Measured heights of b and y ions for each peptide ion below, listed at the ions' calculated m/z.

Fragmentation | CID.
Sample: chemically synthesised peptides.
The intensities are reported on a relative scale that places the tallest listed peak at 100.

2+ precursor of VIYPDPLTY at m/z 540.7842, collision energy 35
182.081 48 y1
213.160 14 b2
283.129 43 y2
376.223 26 b3
396.213 2 y3
473.276 3 b4
493.266 37 y4
588.303 32 b5
608.293 2 y5
685.356 1 b6
705.345 24 y6
798.440 63 b7
868.409 9 y7
899.487 100 b8
981.493 1 y8

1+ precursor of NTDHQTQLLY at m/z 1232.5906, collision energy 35
408.249 1 y3
468.184 2 b4
536.308 1 y4
596.242 8 b5
637.356 1 y5
697.290 6 b6
765.414 1 y6
825.349 15 b7
902.473 9 y7
938.433 49 b8
1017.500 4 y8
1051.517 100 b9
1118.548 2 y9

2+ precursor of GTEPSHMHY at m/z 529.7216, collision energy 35
159.076 3 b2
182.081 4 y1
288.119 3 b3
294.123 1 y4^2
319.140 6 y2
337.639 2 y5^2
385.172 1 b4
386.166 36 y6^2
439.185 45 b8^2
450.181 14 y3
450.687 14 y7^2
472.204 2 b5
501.211 3 y8^2
587.240 4 y4
609.263 4 b6
674.271 5 y5
740.303 3 b7
771.324 100 y6
877.362 7 b8
900.367 5 y7

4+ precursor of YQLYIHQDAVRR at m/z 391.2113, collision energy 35
166.114 1 y2^2
175.119 2 y1
251.166 17 y4^2
292.129 21 b2
294.495 5 y7^3
308.680 1 y5^2
331.220 1 y2
332.190 5 y8^3
372.709 11 y6^2
405.213 1 b3
409.713 1 b6^2
424.239 100 y10^3
430.288 1 y3
441.239 16 y7^2
463.242 2 b11^3
466.925 5 y11^3
473.743 1 b7^2
497.781 10 y8^2
501.326 1 y4
531.256 3 b8^2
566.775 1 b9^2
568.277 1 b4
579.312 7 y9^2
616.309 1 b10^2
616.353 1 y5
681.361 1 b5
881.470 1 y7

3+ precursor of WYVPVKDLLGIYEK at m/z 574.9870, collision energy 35
220.113 1 y3^2
276.155 4 y2
305.166 8 y5^2
350.150 29 b2
361.708 7 y6^2
387.221 2 b6^2
418.250 5 y7^2
439.219 20 y3
449.218 18 b3
501.276 13 b8^2
546.271 19 b4
552.303 27 y4
589.345 4 y10^2
609.324 46 y5
637.871 96 y11^2
645.340 6 b5
687.406 100 y12^2
722.408 16 y6
724.403 20 b12^2
768.937 34 y13^2
788.924 8 b13^2
835.492 5 y7
888.461 5 b7
950.519 3 y8
1001.545 4 b8
1078.614 1 y9
1171.651 1 b10
1177.683 1 y10

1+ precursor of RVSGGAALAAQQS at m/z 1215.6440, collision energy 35
400.230 2 b4
457.252 3 b5
504.241 2 y5
528.289 4 b6
599.326 10 b7
617.325 1 y6
688.362 1 y7
712.410 8 b8
783.447 7 b9
854.484 15 b10
960.474 1 y11
982.543 28 b11
1059.543 6 y12
1110.601 100 b12

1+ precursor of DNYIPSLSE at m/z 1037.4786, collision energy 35
348.177 1 y3
393.140 2 b3
435.209 1 y4
506.225 3 b4
532.261 100 y5
603.277 1 b5
645.345 7 y6
690.309 2 b6
803.393 30 b7
808.409 3 y7
890.425 10 b8
922.452 1 y8

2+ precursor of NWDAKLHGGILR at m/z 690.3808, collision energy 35
288.203 4 y2
301.130 17 b2
326.698 4 y6^2
383.240 2 y7^2
401.287 3 y3
416.156 20 b3
433.219 1 b7^2
447.288 4 y8^2
458.309 9 y4
482.806 38 y9^2
487.194 18 b4
490.241 1 b9^2
515.330 54 y5
540.320 33 y10^2
603.325 3 b11^2
615.289 8 b5
633.359 23 y11^2
652.389 100 y6
728.373 25 b6
765.473 84 y7
865.432 20 b7
893.568 32 y8
922.453 4 b8
964.605 33 y9
979.474 2 b9
1079.632 30 y10
1092.558 5 b10
1205.643 10 b11
1265.711 1 y11

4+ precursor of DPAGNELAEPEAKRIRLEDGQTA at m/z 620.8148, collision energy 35
191.103 3 y2
213.087 6 b2
284.124 12 b3
319.161 1 y3
341.146 6 b4
376.183 1 y4
386.879 1 y10^3
429.577 1 y11^3
445.222 1 y8^2
453.256 1 y12^3
455.188 4 b5
491.210 1 y5
493.579 2 b14^3
496.271 1 y13^3
528.622 36 y14^3
531.274 3 b15^3
571.636 4 y15^3
583.308 15 b16^3
584.231 21 b6
595.315 10 y16^3
633.009 5 y17^3
664.017 7 b18^3
697.315 24 b7
702.359 19 b19^3
721.366 17 b20^3
733.336 100 y7
739.865 4 b14^2
743.902 2 y13^2
768.352 10 b8
792.429 61 y14^2
796.407 2 b15^2
797.735 71 b22^3
856.950 12 y15^2
874.458 3 b16^2
889.437 1 y8
892.469 23 y16^2
897.395 10 b9
949.010 3 y17^2
994.448 1 b10
995.521 1 b18^2
1002.521 1 y9
1013.532 2 y18^2
1053.035 1 b19^2
1070.553 1 y19^2
1081.545 1 b20^2
1099.064 1 y20^2
1123.490 1 b11

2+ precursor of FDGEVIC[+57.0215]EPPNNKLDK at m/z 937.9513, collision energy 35
262.140 1 y2
263.103 1 b2
320.124 1 b3
375.224 2 y3
449.167 4 b4
463.259 1 y8^2
503.319 6 y4
548.235 7 b5
607.795 2 y10^2
617.362 4 y5
661.319 6 b6
664.337 6 y11^2
713.872 6 y12^2
731.405 2 y6
778.393 3 y13^2
806.904 54 y14^2
807.385 54 b14^2
821.350 5 b7
828.457 7 y7
864.898 10 b15^2
925.510 100 y8
950.392 7 b8
1047.445 2 b9
1054.553 11 y9
1144.498 1 b10
1214.583 32 y10
1258.541 1 b11
1327.667 19 y11
1372.584 1 b12
1426.736 4 y12
1500.679 1 b13
1555.778 1 y13
1612.800 1 y14
1613.763 2 b14
1728.790 3 b15

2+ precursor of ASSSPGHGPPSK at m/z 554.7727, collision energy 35
159.076 1 b2
234.145 3 y2
246.108 1 b3
331.198 10 y3
333.140 4 b4
340.180 4 y7^2
341.151 2 b8^2
388.706 24 y8^2
389.678 21 b9^2
428.250 16 y4
430.193 8 b5
432.222 26 y9^2
438.204 8 b10^2
475.738 31 y10^2
481.720 8 b11^2
485.272 39 y5
487.215 4 b6
519.254 100 y11^2
622.331 17 y6
624.274 18 b7
679.352 17 y7
681.295 23 b8
776.405 71 y8
778.348 7 b9
863.437 9 y9
875.401 6 b10
950.469 3 y10
962.433 2 b11

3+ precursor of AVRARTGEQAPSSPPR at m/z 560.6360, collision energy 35
171.113 1 b2
175.119 4 y1
185.116 2 y3^2
228.632 1 y4^2
272.148 4 y5^2
272.172 4 y2
277.680 5 b5^2
320.674 18 y6^2
327.214 5 b3
328.204 2 b6^2
356.714 5 b7^2
369.224 14 y3
398.251 4 b4
420.222 1 y8^2
421.236 54 b8^2
456.257 14 y4
484.743 2 y9^2
485.265 25 b9^2
513.254 2 y10^2
520.783 32 b10^2
543.289 23 y5
569.310 3 b11^2
612.826 9 b12^2
640.341 100 y6
656.342 78 b13^2
677.347 33 y13^2
704.868 6 b14^2
711.378 24 y7
712.421 9 b7
753.395 21 b15^2
755.398 2 y14^2
839.437 14 y8
841.464 3 b8
968.480 1 y9
969.522 1 b9
1025.501 4 y10
1040.560 1 b10
1126.549 2 y11
1282.650 1 y12

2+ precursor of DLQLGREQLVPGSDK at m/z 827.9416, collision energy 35
262.140 1 y2
349.172 2 y3
357.177 11 b3
358.203 1 y7^2
406.193 1 y4
422.232 1 y8^2
470.261 1 b4
470.746 1 b8^2
503.246 57 y5
527.282 1 b5
527.288 1 b9^2
593.315 1 y11^2
602.314 5 y6
649.857 1 y12^2
683.383 1 b6
697.375 1 b13^2
713.886 2 y13^2
715.398 1 y7
754.889 1 b14^2
770.428 17 y14^2
812.426 2 b7
843.457 1 y8
940.485 2 b8
972.500 1 y9
1053.569 8 b9
1128.601 1 y10
1152.637 100 b10
1185.622 2 y11
1249.690 1 b11
1298.706 1 y12
1306.711 1 b12
1393.743 1 b13
1426.765 1 y13
1508.770 3 b14